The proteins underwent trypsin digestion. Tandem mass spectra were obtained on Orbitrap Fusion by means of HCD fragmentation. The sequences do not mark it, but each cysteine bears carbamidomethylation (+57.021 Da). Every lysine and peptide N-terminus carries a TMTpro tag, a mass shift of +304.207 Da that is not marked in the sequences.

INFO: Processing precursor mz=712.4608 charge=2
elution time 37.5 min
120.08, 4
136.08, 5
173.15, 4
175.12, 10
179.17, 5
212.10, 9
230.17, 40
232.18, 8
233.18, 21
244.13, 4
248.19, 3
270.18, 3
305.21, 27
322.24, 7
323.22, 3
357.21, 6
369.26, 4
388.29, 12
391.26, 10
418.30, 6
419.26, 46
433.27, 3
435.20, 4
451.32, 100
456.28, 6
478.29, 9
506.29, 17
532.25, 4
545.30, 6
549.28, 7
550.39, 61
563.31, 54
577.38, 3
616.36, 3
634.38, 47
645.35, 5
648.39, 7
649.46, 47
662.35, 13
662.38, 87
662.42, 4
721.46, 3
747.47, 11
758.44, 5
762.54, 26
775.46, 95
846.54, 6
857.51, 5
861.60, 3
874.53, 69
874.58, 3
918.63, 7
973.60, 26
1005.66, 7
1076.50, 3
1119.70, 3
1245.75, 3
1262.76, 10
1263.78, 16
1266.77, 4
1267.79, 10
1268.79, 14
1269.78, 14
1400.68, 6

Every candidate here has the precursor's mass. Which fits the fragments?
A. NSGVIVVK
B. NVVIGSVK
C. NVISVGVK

A, that is, NSGVIVVK. The b and y ion matches total 14 for A, 6 for B and 6 for C.

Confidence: confident, 99%
Marked peaks: {"244.13": "SGV internal", "270.18": "GVI internal", "305.21": "whole tag", "357.21": "SGVI internal", "391.26": "a1", "419.26": "b1", "451.32": "y1", "478.29": "a2", "506.29": "b2", "545.30": "b3-H2O", "550.39": "y2", "563.31": "b3", "634.38": "a4", "645.35": "b4-NH3", "649.46": "y3", "662.38": "b4", "747.47": "a5", "758.44": "b5-NH3", "762.54": "y4", "775.46": "b5", "846.54": "a6", "857.51": "b6-NH3", "861.60": "y5", "874.53": "b6", "918.63": "y6", "973.60": "b7", "1005.66": "y7"}